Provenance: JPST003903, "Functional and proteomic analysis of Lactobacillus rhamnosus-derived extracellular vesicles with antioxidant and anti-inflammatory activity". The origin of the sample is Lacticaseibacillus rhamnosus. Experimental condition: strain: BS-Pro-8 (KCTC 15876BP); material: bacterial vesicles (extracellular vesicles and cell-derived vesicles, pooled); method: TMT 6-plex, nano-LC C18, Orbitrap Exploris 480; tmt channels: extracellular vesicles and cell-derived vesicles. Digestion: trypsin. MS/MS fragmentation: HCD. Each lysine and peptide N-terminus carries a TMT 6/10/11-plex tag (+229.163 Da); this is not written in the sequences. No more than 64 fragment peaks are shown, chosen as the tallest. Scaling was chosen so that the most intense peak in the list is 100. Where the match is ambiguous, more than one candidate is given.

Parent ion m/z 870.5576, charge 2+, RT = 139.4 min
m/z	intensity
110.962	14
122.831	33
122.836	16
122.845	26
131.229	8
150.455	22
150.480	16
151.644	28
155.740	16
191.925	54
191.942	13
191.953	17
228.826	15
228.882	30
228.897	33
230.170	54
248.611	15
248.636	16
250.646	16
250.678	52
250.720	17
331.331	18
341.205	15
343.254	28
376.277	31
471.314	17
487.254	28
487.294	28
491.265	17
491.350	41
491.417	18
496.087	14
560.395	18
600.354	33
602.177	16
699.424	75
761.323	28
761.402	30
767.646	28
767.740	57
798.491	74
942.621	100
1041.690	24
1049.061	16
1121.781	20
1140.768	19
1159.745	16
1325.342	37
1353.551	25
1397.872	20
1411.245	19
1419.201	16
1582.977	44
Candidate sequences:
* IQEVVPLTALAK, 99%
PTMs: only the fixed ones
Molecular formula: C75[13C]8H144N16[15N]2O21
Calculated mass: 1739.0963 Da
Precursor error: +2.5 ppm
Precursor neutral mass: 1739.101 Da
Peak identities:
230.17 → tag ion
343.25 → b1
376.28 → y1
471.31 → b2
560.40 → y3
600.35 → b3
699.42 → b4
798.49 → b5
942.62 → y7
1041.69 → y8
1140.77 → y9
1397.87 → y11